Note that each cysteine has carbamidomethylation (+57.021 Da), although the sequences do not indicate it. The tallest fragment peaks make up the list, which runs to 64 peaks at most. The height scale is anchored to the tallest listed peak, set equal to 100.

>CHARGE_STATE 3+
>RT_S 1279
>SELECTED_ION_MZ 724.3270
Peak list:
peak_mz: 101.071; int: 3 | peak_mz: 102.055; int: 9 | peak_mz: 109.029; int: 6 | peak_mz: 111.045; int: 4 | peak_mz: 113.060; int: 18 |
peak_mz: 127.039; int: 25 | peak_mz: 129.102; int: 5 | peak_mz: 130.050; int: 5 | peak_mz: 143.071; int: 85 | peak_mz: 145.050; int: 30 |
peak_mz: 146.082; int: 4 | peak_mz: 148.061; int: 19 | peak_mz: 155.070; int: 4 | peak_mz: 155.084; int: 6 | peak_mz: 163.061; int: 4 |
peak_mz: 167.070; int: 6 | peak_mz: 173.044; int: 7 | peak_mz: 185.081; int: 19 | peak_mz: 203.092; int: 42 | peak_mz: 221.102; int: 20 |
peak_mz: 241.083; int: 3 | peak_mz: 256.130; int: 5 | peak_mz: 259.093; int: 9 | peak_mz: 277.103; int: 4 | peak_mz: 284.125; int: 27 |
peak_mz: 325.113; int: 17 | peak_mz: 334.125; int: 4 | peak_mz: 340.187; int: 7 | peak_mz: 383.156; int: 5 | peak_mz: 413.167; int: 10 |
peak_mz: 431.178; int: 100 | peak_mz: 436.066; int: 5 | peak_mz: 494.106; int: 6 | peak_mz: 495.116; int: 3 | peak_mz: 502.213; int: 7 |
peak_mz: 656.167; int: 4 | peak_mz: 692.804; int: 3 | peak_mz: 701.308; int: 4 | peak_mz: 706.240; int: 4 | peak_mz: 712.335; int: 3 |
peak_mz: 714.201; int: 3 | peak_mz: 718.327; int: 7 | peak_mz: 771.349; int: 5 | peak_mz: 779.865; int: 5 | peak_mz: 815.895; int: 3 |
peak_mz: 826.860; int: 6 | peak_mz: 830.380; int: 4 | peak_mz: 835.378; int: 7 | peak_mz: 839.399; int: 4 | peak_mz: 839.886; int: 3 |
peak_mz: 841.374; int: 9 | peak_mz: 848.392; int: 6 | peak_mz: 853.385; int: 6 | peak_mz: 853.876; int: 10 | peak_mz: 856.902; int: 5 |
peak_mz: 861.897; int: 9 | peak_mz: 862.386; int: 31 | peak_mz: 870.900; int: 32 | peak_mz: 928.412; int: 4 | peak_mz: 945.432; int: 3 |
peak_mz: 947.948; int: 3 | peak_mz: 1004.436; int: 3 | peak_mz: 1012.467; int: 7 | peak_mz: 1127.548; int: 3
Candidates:
- LPEPM(+15.99)QESKAEGNNQAPGEE [99%]
Modifications: oxidation on M5; Calculated mass: 2169.9484 Da; Precursor error: +4.9 ppm; Explained intensity: 45%; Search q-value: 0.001; From protein: Chromogranin-A (CHGA, P10645); Protein positions: 154-173; Protein's organism: Homo sapiens; Order taken from the database: L1-E3, P4-Q6, K9-A10, E11-N14
Peak annotations: 101.071 is Imm-Q | 102.055 is Imm-E | 130.050 is y1-18 | 148.061 is y1 | 259.093 is y2-18 | 277.103 is y2 | 284.125 is PGE internal | 334.125 is y3 | 340.187 is b3 | 413.167 is y4-18 | 431.178 is y4 | 502.213 is y5 | 712.335 is b6 | 718.327 is precursor-18^3 | 771.349 is b14^2 | 826.860 is b15-17^2 | 835.378 is b15^2 | 841.374 is b7 | 861.897 is b16-18^2 | 862.386 is b16-17^2 | 870.900 is b16^2 | 928.412 is b8 | 1012.467 is b19^2 | 1127.548 is b10

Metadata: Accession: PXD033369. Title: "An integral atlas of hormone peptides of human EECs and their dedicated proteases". The sample under study is from Homo sapiens. Human ileum-derived organoids with doxycycline-inducible NEUROG3 were differentiated into enteroendocrine cells to study prohormone processing. CRISPR-Cas9 knockouts of hormone-processing proteases (PCSK1, PCSK2, PCSK1/PCSK2, CPE, CPB1 and others) were compared with parental and wild-type sibling clones by peptidomics of intracellular lysates and stimulated secretomes, in technical triplicates. Experimental condition: genotype: CPE knockout. Enzyme field: none; sample not digested. Note that the instrument was Orbitrap Exploris 480.